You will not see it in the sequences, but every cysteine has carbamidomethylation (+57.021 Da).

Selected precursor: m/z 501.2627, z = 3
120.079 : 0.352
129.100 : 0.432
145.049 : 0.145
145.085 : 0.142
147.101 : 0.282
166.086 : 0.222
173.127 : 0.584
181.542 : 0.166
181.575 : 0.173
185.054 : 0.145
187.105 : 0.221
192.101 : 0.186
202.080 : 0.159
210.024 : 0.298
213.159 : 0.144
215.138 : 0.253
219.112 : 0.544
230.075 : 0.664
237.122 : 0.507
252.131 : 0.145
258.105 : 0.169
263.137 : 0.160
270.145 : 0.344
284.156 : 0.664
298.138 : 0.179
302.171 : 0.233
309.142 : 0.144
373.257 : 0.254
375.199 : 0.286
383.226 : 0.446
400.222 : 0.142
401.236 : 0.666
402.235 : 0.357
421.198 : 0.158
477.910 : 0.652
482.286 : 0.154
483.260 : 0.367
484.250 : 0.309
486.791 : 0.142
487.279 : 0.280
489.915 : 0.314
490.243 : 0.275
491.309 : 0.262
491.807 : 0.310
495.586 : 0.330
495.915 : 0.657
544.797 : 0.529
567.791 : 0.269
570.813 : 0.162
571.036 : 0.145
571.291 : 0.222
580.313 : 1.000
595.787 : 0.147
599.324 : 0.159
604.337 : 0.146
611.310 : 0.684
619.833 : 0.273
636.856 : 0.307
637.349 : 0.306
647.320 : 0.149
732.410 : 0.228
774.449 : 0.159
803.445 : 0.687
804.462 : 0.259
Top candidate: DNIADAVACAKRVV
Probability correct: 99%
Alternatives: none close
PTMs: only the fixed ones
Chemical formula: C62H108N20O21S
Calculated monoisotopic mass: 1500.7719 Da
Matched intensity: 25%
Cleavages seen: 7 of 13
Species: Homo sapiens
Observed mass: 1500.766 Da
Residues the ladder does not order: D1-N2, A6-V7, C9-K11, R12-V14
Assigned peaks:
120.079 : 0.352 "?"
129.100 : 0.432 "?"
145.049 : 0.145 "?"
145.085 : 0.142 "?"
147.101 : 0.282 "?"
166.086 : 0.222 "?"
173.127 : 0.584 "?"
181.542 : 0.166 "?"
181.575 : 0.173 "?"
185.054 : 0.145 "?"
187.105 : 0.221 "?"
192.101 : 0.186 "?"
202.080 : 0.159 "a2"
210.024 : 0.298 "?"
213.159 : 0.144 "?"
215.138 : 0.253 "?"
219.112 : 0.544 "?"
230.075 : 0.664 "b2"
237.122 : 0.507 "?"
252.131 : 0.145 "?"
258.105 : 0.169 "internal ADA"
263.137 : 0.160 "?"
270.145 : 0.344 "?"
284.156 : 0.664 "?"
298.138 : 0.179 "?"
302.171 : 0.233 "?"
309.142 : 0.144 "?"
373.257 : 0.254 "y3"
375.199 : 0.286 "?"
383.226 : 0.446 "?"
400.222 : 0.142 "?"
401.236 : 0.666 "?"
402.235 : 0.357 "y7++"
421.198 : 0.158 "?"
477.910 : 0.652 "?"
482.286 : 0.154 "?"
483.260 : 0.367 "?"
484.250 : 0.309 "?"
486.791 : 0.142 "?"
487.279 : 0.280 "y9++"
489.915 : 0.314 "?"
490.243 : 0.275 "?"
491.309 : 0.262 "?"
491.807 : 0.310 "?"
495.586 : 0.330 "p-NH3+++"
495.915 : 0.657 "?"
544.797 : 0.529 "y10++"
567.791 : 0.269 "?"
570.813 : 0.162 "?"
571.036 : 0.145 "?"
571.291 : 0.222 "?"
580.313 : 1.000 "y11++"
595.787 : 0.147 "?"
599.324 : 0.159 "?"
604.337 : 0.146 "?"
611.310 : 0.684 "?"
619.833 : 0.273 "?"
636.856 : 0.307 "y12++"
637.349 : 0.306 "?"
647.320 : 0.149 "?"
732.410 : 0.228 "y6"
774.449 : 0.159 "?"
803.445 : 0.687 "y7"
804.462 : 0.259 "?"

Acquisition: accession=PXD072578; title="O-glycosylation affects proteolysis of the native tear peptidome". Sample species: Homo sapiens. Sample details: material: tear fluid; extract: endogenous peptides (10 kDa filtrate). Enzyme field: none; sample not digested. Spectra were acquired by HCD fragmentation; the instrument was Orbitrap Eclipse.